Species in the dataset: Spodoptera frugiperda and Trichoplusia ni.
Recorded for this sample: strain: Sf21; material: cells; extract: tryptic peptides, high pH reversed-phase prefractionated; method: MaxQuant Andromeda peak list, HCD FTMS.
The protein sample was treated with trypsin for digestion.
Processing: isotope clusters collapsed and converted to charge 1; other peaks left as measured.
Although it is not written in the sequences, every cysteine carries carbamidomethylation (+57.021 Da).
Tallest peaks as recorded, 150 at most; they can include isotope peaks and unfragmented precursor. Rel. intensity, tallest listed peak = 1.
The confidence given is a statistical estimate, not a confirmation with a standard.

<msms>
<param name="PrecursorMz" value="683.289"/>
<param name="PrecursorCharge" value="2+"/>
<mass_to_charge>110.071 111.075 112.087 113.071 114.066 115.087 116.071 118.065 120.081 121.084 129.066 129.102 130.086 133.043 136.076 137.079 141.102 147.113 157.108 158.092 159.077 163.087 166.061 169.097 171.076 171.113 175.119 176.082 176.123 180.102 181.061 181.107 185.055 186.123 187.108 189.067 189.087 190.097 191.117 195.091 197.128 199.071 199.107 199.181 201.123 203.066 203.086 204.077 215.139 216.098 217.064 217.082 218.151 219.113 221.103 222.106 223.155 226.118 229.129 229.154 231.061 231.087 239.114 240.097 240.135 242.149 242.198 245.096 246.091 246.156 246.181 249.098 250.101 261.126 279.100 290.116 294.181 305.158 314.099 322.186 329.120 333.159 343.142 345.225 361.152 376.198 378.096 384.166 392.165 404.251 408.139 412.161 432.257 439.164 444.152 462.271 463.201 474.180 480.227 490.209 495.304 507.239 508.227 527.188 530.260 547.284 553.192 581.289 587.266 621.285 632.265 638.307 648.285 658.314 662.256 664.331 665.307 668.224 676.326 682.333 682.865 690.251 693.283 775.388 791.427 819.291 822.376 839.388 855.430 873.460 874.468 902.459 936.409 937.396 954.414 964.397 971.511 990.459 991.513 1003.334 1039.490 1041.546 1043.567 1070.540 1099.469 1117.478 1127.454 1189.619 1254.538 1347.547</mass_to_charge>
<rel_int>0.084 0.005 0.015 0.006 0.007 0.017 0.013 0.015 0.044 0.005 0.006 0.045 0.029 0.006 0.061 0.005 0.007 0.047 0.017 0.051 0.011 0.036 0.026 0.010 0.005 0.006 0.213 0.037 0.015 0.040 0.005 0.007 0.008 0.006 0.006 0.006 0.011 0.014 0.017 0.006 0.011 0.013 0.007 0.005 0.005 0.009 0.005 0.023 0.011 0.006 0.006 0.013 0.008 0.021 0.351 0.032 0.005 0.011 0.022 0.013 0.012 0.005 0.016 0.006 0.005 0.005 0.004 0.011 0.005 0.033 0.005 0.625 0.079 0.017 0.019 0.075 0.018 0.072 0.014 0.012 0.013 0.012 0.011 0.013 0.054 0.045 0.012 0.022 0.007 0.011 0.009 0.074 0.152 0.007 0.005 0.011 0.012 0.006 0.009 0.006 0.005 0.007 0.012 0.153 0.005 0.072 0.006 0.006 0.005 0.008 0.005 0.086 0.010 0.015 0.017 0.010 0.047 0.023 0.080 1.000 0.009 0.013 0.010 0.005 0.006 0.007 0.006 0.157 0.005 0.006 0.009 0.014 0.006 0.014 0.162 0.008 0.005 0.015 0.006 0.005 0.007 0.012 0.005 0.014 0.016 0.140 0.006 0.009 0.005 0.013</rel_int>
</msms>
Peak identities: [(175.119, "y1 +R"), (246.156, "y2 +A"), (345.225, "y3 +V"), (432.257, "y4 +S"), (547.284, "y5 +D"), (676.326, "y6 +E"), (839.388, "y7 +Y"), (954.414, "y8 +D"), (1117.478, "y9 +Y"), (1254.538, "y10 +H"), (249.098, "b2 +(-17.03)-QH"), (412.161, "b3 +Y"), (527.188, "b4 +D"), (690.251, "b5 +Y"), (819.291, "b6 +E"), (157.108, "y1-H2O"), (158.092, "y1-NH3"), (229.129, "y2-NH3"), (530.260, "y5-NH3"), (658.314, "y6-H2O"), (936.409, "y8-H2O"), (937.396, "y8-NH3"), (1099.469, "y9-H2O"), (231.087, "b2-H2O"), (1003.334, "b8-H2O"), (221.103, "a2"), (384.166, "a3"), (662.256, "a5"), (169.097, "int. SV-H2O"), (171.113, "int. VA"), (185.055, "int. DS-H2O"), (187.108, "int. SV"), (203.066, "int. DS"), (408.139, "int. DYE"), (110.071, "imm(H)"), (112.087, "imm(R-NH3)"), (136.076, "imm(Y)"), (111.075, "imm(H) M+1"), (137.079, "imm(Y) M+1"), (176.123, "y1 M+1"), (222.106, "a2 M+1"), (250.101, "b2 M+1")]
Peptide: (-17.03)-QHYDYEDSVAR - 99%
Mods: cyclisation to pyroglutamate on the N-terminus
Molecular formula: C59H80N16O22
Share of listed intensity explained: 52%
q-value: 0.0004
Stretches of unproven order: none